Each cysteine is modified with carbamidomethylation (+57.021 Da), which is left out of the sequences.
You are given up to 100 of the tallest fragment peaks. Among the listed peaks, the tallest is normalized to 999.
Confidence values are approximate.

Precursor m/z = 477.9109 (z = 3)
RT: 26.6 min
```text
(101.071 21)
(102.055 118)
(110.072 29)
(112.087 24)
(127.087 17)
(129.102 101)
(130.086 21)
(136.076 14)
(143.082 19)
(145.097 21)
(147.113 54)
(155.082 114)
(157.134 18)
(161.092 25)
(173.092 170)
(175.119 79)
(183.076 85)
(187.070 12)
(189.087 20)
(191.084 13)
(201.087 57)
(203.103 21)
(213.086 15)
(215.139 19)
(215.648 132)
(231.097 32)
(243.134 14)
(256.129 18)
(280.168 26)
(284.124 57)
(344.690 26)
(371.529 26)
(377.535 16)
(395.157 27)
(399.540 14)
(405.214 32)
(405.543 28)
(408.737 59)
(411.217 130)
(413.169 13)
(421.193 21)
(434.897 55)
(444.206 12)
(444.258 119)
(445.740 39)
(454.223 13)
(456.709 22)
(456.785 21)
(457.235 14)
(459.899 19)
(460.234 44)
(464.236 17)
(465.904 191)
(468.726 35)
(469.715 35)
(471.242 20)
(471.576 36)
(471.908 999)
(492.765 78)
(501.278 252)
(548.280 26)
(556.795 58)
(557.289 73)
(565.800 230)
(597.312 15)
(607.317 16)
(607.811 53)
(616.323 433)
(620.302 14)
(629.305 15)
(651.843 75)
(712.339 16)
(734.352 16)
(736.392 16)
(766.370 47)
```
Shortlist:
- Q(+0.98)ATENAKEEVRR (high)
Modified residues: deamidation on Q1
Precursor mass error: -0.3 ppm
From protein: Elongation factor 1-gamma (EEF1G, P26641)
Taxon: Homo sapiens
Precursor neutral mass: 1430.711 Da
Assignments: [(102.055, "a(1)"), (112.087, "Imm-R-NH3"), (173.092, "a(2)"), (175.119, "y(1)"), (183.076, "b(2)-H2O"), (201.087, "b(2)"), (203.103, "internal TE-CO"), (213.086, "internal TE-H2O"), (215.648, "y(3)^2+"), (231.097, "internal TE"), (280.168, "y(4)^2+"), (284.124, "b(3)-H2O"), (344.690, "y(5)^2+"), (377.535, "y(9)^3+"), (408.737, "y(6)^2+"), (411.217, "y(10)^3+"), (413.169, "b(4)-H2O"), (434.897, "y(11)^3+"), (444.258, "y(7)^2+"), (471.908, "precursor-H2O^3+"), (492.765, "y(8)-NH3^2+"), (501.278, "y(8)^2+"), (556.795, "y(9)-H2O^2+"), (557.289, "y(9)-NH3^2+"), (565.800, "y(9)^2+"), (607.317, "y(10)-H2O^2+"), (607.811, "y(10)-NH3^2+"), (616.323, "y(10)^2+"), (620.302, "b(11)-H2O^2+"), (629.305, "b(11)^2+"), (651.843, "y(11)^2+")]

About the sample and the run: The sample under study is from Homo sapiens. Recorded for this sample: material: glioblastoma cell line cells. The fragmentation method was HCD.